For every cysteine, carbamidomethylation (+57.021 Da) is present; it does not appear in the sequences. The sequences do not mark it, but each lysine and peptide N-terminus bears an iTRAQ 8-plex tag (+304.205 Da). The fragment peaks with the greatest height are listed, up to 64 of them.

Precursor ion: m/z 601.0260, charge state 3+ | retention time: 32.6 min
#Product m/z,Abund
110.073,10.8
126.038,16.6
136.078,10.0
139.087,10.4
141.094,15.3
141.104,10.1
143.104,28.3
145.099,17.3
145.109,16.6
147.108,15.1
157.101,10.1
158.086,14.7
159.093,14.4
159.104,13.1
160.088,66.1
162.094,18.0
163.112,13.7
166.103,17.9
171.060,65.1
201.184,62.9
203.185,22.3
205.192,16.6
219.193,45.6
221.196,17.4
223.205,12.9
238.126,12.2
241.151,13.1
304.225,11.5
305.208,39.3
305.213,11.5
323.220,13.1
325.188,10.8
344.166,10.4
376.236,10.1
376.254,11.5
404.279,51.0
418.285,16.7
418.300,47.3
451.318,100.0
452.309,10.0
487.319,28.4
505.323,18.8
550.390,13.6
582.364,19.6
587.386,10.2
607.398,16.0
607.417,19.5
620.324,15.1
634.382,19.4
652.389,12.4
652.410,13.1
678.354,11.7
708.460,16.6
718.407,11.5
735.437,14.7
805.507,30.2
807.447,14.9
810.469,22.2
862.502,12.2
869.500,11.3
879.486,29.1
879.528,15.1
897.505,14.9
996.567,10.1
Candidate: ISFTGSVPTGVK
Conf.: 0.99
Also possible: none found
Modifications: only the fixed ones
Share of listed intensity explained: 31%
Protein: 4-trimethylaminobutyraldehyde dehydrogenase (Aldh9a1, Q9JLJ2)
Location: 228-239
Protein's organism: Mus musculus
Annotation:
451.318,y1
418.300,b1
805.507,y5
879.486,b6-H2O
487.319,b2-H2O
810.469,b5
607.417,y3
634.382,b3-H2O
505.323,b2
708.460,y4
897.505,b6
735.437,b4-H2O
550.390,y2
652.389,b3
305.213,tag ion
996.567,b7

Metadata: Derived from Mus musculus. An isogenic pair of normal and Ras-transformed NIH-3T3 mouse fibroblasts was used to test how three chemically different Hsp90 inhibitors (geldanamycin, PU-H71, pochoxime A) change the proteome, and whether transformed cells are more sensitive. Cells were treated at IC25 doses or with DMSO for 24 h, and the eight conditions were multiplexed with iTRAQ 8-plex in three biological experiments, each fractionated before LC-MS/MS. The sample: material: cultured fibroblast cells; time: 24 h treatment; medium: DMEM with 10% fetal bovine serum; mixed in run: normal NIH-3T3 and Ras-transformed NIH-3T3 cells treated with vehicle (DMSO), geldanamycin, PU-H71 or pochoxime A. Peptides were generated by digestion with trypsin. Acquisition was done on TripleTOF 5600.